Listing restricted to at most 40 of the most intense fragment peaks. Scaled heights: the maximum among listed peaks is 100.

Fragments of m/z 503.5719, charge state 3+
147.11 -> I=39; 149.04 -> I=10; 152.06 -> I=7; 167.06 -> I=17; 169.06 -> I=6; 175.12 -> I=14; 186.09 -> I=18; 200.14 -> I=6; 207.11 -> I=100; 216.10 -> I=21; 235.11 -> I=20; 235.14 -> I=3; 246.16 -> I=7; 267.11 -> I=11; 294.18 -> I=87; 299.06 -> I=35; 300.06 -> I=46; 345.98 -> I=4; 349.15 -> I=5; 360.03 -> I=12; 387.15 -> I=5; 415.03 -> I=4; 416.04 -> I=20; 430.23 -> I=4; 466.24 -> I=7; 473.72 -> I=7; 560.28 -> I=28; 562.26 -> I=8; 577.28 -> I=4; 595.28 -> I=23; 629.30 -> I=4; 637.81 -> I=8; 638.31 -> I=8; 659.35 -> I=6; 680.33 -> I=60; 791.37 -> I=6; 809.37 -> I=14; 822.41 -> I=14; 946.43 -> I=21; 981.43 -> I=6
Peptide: AYTNLHEPSSDFK (0.99)
Molecular formula: C67H97N17O23
Mass error: -0.3 ppm
Cleavages seen: 6 of 12
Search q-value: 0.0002
Precursor neutral mass: 1507.694 Da
Stretches of unproven order: A1-Y2, T3-L5, P8-D11
Fragment assignments:
147.11 -> I=39 y1; 149.04 -> I=10 n/a; 152.06 -> I=7 n/a; 167.06 -> I=17 n/a; 169.06 -> I=6 n/a; 175.12 -> I=14 n/a; 186.09 -> I=18 n/a; 200.14 -> I=6 n/a; 207.11 -> I=100 a2; 216.10 -> I=21 int(TN); 235.11 -> I=20 b2; 235.14 -> I=3 n/a; 246.16 -> I=7 n/a; 267.11 -> I=11 int(HE); 294.18 -> I=87 y2; 299.06 -> I=35 n/a; 300.06 -> I=46 n/a; 345.98 -> I=4 n/a; 349.15 -> I=5 n/a; 360.03 -> I=12 n/a; 387.15 -> I=5 int(PSSD); 415.03 -> I=4 n/a; 416.04 -> I=20 n/a; 430.23 -> I=4 n/a; 466.24 -> I=7 int(TNLH); 473.72 -> I=7 y8++; 560.28 -> I=28 n/a; 562.26 -> I=8 n/a; 577.28 -> I=4 n/a; 595.28 -> I=23 n/a; 629.30 -> I=4 n/a; 637.81 -> I=8 y11++; 638.31 -> I=8 n/a; 659.35 -> I=6 n/a; 680.33 -> I=60 y6; 791.37 -> I=6 n/a; 809.37 -> I=14 y7; 822.41 -> I=14 n/a; 946.43 -> I=21 y8; 981.43 -> I=6 n/a

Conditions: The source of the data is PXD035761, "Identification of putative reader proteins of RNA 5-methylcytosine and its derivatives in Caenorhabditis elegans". The sample was taken from Caenorhabditis elegans. Recorded for this sample: material: whole worm lysate, RNA bait pulldown; time: gravid adult; medium: NGM plates with E. coli HB101. The enzyme used for digestion was trypsin. Mass spectrometer: Q Exactive. The software merged each recognised isotope cluster into one peak at charge 1.